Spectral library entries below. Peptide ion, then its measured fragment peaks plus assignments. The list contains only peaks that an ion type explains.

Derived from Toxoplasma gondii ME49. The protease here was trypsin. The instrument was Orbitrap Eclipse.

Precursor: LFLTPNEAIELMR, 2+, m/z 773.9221
120.080	171	F immonium
175.118	50	y1
187.144	46	internal LT-CO
215.138	79	internal LT
233.164	228	a2
261.159	315	b2
341.146	34	internal PNE
362.210	43	internal FLT
374.245	82	b3
419.244	42	y3
457.283	32	b4-H2O
475.294	37	b4
536.777	173	y9(2+)
548.287	45	y4
587.302	58	y10(2+)
634.841	42	y11-H2O(2+)
661.373	60	y5
732.406	109	y6
861.453	66	y7
975.494	91	y8
1072.546	999	y9
1173.593	316	y10
1286.679	187	y11
Posterior probability: 99%

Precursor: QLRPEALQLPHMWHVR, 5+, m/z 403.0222
110.070	283	H immonium
175.118	283	y1
207.123	121	internal PH-CO
214.154	150	a2
235.118	461	internal PH
242.149	92	b2
269.106	126	internal HM
274.186	190	y2
321.497	96	y7(3+)
339.190	135	b6-H2O(2+)
381.224	875	b3-NH3
395.732	187	b7-H2O(2+)
411.245	218	y3
433.216	733	y6(2+)
455.183	83	internal HMW
459.761	102	b8-H2O(2+)
481.742	547	y7(2+)
593.802	148	y9-NH3(2+)
597.325	649	y4
607.319	449	b5-NH3
677.373	212	b6-H2O
678.360	311	b6-NH3
728.366	999	y5
790.457	107	b7-H2O
791.445	130	b7-NH3
865.426	291	y6
962.477	435	y7
Posterior probability: 99%

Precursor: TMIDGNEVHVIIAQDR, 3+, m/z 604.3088
110.071	131	H immonium
175.118	223	y1
205.100	999	a2
233.095	507	b2
416.144	183	internal DGNE
476.272	292	y8(2+)
489.242	347	y4
602.331	289	y5
675.865	517	y12(2+)
715.408	560	y6
733.375	787	y13(2+)
781.400	158	y14-NH3(2+)
789.919	854	y14(2+)
814.480	392	y7
951.541	805	y8
Posterior probability: 99%